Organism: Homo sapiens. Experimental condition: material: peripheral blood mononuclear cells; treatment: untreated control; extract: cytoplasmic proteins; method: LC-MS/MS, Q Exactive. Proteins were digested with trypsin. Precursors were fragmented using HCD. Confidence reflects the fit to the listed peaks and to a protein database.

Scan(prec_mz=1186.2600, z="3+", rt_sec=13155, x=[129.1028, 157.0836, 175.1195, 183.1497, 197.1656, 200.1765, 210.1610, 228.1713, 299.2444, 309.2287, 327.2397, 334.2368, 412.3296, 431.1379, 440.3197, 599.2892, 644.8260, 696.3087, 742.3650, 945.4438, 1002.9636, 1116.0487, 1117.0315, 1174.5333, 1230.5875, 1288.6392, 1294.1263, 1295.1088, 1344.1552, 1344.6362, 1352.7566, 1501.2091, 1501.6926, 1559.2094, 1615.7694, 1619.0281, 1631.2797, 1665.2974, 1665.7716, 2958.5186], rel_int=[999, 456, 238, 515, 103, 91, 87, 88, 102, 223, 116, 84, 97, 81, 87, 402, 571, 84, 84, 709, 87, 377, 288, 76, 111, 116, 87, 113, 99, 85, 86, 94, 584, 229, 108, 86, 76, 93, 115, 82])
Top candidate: KVVLDGEEVQ[+0.9840]IDILDTAGQEDYAAIRDNYFR
Estimated confidence: 0.75
Other contenders: KVVLDGEEVQIDILDTAGQEDYAAIRDNYFR at M+1 0.15
Explained peaks for the first candidate: y1 = 175.1195, y4 = 599.2892, y10 = 1288.6392, y10(2+) = 644.8260, y16(2+) = 945.4438, y17(2+) = 1002.9636, y19(2+) = 1116.0487, y26(2+) = 1501.6926, y27(2+) = 1559.2094, y28(2+) = 1615.7694, y29(2+) = 1665.2974, b2 = 228.1713, b3 = 327.2397, b4 = 440.3197, b25(2+) = 1344.1552, y5-H2O = 696.3087, b2-H2O = 210.1610, b3-H2O = 309.2287, a2 = 200.1765, a3 = 299.2444, a4 = 412.3296